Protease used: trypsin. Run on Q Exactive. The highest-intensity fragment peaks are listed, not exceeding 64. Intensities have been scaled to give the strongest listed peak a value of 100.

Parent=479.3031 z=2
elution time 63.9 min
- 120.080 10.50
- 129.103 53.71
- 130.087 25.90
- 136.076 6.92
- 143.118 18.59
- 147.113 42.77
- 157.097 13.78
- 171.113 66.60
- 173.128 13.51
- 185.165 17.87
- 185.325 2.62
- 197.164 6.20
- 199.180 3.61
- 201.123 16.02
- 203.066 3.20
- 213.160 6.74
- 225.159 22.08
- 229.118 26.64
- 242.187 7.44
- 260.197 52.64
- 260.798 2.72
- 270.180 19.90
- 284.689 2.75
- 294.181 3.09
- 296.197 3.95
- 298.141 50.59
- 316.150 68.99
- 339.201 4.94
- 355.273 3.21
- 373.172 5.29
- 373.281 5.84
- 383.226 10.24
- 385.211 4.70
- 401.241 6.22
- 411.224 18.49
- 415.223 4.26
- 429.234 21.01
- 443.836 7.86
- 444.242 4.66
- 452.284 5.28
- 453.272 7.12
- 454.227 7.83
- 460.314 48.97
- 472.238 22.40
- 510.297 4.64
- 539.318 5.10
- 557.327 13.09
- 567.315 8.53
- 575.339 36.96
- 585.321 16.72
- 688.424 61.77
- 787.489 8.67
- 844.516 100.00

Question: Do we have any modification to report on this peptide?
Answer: No, there is none to report.

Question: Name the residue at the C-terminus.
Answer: Lysine, written K.

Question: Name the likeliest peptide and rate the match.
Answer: IGVLDSLLK
Posterior probability: 99%
Lower-ranked matches: -

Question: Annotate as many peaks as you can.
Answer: {"y8": 844.516, "internal LDS": 316.150, "b2": 171.113, "y6": 688.424, "y1-18": 129.103, "y2": 260.197, "internal LDS-18": 298.141, "y4": 460.314, "y1": 147.113, "y5": 575.339, "internal LD": 229.118, "y1-17": 130.087, "internal LDSL": 429.234, "b3": 270.180, "a2": 143.118, "internal VL-28": 185.165, "b6": 585.321, "internal SL": 201.123, "internal GV": 157.097, "internal SL-28": 173.128, "y5-18": 557.327, "y7": 787.489, "b6-18": 567.315, "a3": 242.187, "internal VL": 213.160, "y3": 373.281, "internal GVLD": 385.211, "y3-18": 355.273, "internal DS": 203.066}

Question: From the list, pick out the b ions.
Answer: b2, b3 and b6.

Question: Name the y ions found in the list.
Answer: y1, y2, y3, y4, y5, y6, y7 and y8.

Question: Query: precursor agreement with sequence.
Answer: Against the calculated m/z of 479.3026, the error is +1.1 ppm.

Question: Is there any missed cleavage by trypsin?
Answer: No, none.